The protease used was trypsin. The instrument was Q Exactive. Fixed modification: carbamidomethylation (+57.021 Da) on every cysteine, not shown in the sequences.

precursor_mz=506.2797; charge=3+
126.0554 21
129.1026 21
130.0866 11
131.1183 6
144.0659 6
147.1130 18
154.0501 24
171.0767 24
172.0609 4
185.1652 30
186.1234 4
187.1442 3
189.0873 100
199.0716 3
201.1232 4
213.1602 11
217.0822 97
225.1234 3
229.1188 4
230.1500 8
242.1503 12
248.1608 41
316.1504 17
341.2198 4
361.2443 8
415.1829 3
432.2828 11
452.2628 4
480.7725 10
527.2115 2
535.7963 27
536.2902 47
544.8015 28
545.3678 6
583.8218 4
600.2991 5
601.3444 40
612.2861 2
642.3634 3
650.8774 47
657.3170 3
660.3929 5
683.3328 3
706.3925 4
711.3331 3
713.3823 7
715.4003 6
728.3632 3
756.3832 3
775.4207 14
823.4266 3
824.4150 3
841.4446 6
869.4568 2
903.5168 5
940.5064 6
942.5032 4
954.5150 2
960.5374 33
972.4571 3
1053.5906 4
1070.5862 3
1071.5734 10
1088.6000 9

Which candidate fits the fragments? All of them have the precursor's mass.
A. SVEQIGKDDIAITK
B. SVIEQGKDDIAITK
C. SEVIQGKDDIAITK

C, i.e. SEVIQGKDDIAITK. Matching the b and y ions to the spectrum gives 15 for A, 15 for B and 19 for C.

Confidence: almost certain
Peaks accounted for: 129.1026 = y1-H2O, 130.0866 = y1-NH3, 147.1130 = y1, 185.1652 = internal-VI-CO, 186.1234 = internal-GK, 189.0873 = a2, 199.0716 = b2-H2O, 201.1232 = internal-EV-CO, 213.1602 = internal-VI, 217.0822 = b2, 229.1188 = internal-EV, 230.1500 = y2-H2O, 242.1503 = internal-IQ, 248.1608 = y2, 316.1504 = b3, 341.2198 = internal-VIQ, 361.2443 = y3, 415.1829 = internal-DDIA, 432.2828 = y4, 452.2628 = y8 2+, 480.7725 = y9 2+, 535.7963 = y10-H2O 2+, 536.2902 = y10-NH3 2+, 544.8015 = y10 2+, 545.3678 = y5, 601.3444 = y11 2+, 650.8774 = y12 2+, 660.3929 = y6, 706.3925 = y13-H2O 2+, 715.4003 = y13 2+, 775.4207 = y7, 903.5168 = y8, 960.5374 = y9, 972.4571 = b9, 1070.5862 = y10-H2O, 1071.5734 = y10-NH3, 1088.6000 = y10